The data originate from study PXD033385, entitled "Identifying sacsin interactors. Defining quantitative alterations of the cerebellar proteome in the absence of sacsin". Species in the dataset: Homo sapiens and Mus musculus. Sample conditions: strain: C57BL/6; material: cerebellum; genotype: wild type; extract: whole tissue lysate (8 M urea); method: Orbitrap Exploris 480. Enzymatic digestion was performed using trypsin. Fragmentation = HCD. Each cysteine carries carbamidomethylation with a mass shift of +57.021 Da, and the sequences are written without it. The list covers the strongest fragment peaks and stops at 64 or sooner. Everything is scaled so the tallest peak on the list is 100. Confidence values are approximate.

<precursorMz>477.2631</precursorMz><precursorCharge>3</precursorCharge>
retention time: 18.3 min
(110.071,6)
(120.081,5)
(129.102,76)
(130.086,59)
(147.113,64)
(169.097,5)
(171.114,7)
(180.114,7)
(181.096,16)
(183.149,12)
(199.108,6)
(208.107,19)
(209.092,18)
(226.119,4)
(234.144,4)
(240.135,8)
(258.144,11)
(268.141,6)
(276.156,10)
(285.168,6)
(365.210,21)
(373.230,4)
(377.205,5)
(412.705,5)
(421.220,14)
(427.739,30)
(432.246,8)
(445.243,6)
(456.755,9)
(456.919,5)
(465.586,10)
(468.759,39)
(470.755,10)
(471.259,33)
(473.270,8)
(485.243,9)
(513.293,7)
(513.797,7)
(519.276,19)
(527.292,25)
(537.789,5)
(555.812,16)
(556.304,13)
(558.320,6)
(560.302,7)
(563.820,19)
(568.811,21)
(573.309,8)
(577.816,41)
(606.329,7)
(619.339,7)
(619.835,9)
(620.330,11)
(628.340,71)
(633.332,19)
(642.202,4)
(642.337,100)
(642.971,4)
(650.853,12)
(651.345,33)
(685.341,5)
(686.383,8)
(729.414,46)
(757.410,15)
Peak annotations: 147.11: y1 +K, 276.16: y2 +E, 377.21: y3 +T, 373.23: y6 2+ +RVL, 473.27: y8 2+ +AE, 537.79: y9 2+ +E, 573.31: y10 2+ +A, 285.17: b2 +QR, 485.24: b4 +AE, 421.22: b7 2+ +AER, 470.76: b8 2+ +V, 527.29: b9 2+ +L, 577.82: b10 2+ +T, 642.34: b11 2+ +E, 129.10: y1-H2O, 130.09: y1-NH3, 258.14: y2-H2O, 268.14: b2-NH3, 412.71: b7-NH3 2+, 568.81: b10-H2O 2+, 633.33: b11-H2O 2+, 471.26: precursor-H2O 3+
Plausible peptides: {"QRAEAERVLTEK": 0.99}
Mods: none | Elemental formula: C59H104N20O21 | Calculated mass: 1428.7685 Da | Intensity explained: 48% | Backbone bonds with an ion: 9 of 11 | Protein: Plectin (Plec, Q9QXS1) | Residues: 1972-1983 | Residues the ladder does not order: Q1-R2, A5-E6